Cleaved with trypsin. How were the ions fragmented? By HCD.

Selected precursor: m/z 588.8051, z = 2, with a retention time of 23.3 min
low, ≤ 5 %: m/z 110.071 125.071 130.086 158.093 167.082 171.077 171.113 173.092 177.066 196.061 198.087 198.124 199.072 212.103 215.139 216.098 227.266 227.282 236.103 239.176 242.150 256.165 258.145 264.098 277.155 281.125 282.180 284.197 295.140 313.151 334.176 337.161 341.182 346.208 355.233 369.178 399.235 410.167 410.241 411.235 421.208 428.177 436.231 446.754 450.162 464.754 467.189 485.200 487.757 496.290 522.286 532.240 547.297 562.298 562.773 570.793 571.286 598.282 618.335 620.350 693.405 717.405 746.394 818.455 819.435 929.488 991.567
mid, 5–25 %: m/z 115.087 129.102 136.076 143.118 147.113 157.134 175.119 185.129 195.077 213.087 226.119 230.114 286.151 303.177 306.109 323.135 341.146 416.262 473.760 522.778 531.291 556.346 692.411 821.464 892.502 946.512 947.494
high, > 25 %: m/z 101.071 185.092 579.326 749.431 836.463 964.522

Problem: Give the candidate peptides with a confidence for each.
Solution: DPQSGIYLQR (near certain)

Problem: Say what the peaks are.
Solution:
imm. Q	101.071
imm. Y	136.076
int. GI-CO	143.118
y(1)-NH3	158.093
int. GI	171.113
y(1)	175.119
a(2)	185.092
b(2)-H2O	195.077
int. QS-H2O	198.087
int. PQ-CO	198.124
b(2)	213.087
int. QS	216.098
int. PQ	226.119
int. LQ	242.150
int. SGI	258.145
int. IY	277.155
y(2)-NH3	286.151
y(2)	303.177
a(3)	313.151
b(3)-H2O	323.135
int. GIY	334.176
b(3)	341.146
y(3)-NH3	399.235
b(4)-H2O	410.167
y(3)	416.262
int. SGIY	421.208
b(4)	428.177
b(5)-H2O	467.189
y(8)-H2O++	473.760
b(5)	485.200
y(9)-H2O++	522.286
y(9)-NH3++	522.778
y(9)++	531.291
y(4)-NH3	562.298
y(4)	579.326
b(6)	598.282
y(5)	692.411
y(6)	749.431
y(7)-H2O	818.455
y(7)-NH3	819.435
y(7)	836.463
y(8)-H2O	946.512
y(8)-NH3	947.494
y(8)	964.522

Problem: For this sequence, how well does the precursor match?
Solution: Compared with the calculated m/z (588.8040), the error amounts to +1.8 ppm.

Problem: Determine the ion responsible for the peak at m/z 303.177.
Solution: The peak at m/z 303.177 is assigned to y(2), which represents the last 2 residues (QR), charge 1+.